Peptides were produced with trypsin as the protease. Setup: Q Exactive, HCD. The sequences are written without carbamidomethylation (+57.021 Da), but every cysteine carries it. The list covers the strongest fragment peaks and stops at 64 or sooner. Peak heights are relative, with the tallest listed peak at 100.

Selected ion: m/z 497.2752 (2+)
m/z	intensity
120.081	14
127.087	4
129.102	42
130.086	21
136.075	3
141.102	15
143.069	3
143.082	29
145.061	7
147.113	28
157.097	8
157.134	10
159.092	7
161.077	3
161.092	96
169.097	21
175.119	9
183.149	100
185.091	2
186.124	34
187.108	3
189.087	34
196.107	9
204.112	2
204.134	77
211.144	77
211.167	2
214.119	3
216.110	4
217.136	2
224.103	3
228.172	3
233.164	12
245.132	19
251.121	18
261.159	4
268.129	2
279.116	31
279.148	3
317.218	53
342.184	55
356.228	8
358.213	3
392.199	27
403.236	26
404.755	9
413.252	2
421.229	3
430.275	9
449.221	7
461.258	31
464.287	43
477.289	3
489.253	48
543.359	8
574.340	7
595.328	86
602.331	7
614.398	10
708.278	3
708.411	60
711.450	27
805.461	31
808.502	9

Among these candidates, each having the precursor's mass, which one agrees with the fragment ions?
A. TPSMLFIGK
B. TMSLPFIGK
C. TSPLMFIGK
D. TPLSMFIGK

It's C: TSPLMFIGK. Series b and y, matched ions: 5 for A, 4 for B, 9 for C and 5 for D.

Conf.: 0.99
Peaks accounted for:
- imm. F, 120.081
- y1-H2O, 129.102
- y1-NH3, 130.086
- y1, 147.113
- int. SP-CO, 157.097
- a2, 161.092
- int. PL-CO, 183.149
- int. SP, 185.091
- y2-H2O, 186.124
- y2-NH3, 187.108
- b2, 189.087
- y2, 204.134
- int. PL, 211.144
- int. LM-CO, 217.136
- int. FI-CO, 233.164
- int. LM, 245.132
- int. MF-CO, 251.121
- int. FI, 261.159
- b3-H2O, 268.129
- int. MF, 279.116
- y3, 317.218
- int. PLM, 342.184
- int. LMF, 392.199
- y7++, 403.236
- int. MFIG, 449.221
- y4, 464.287
- int. PLMF, 489.253
- y5, 595.328
- y6, 708.411
- y7, 805.461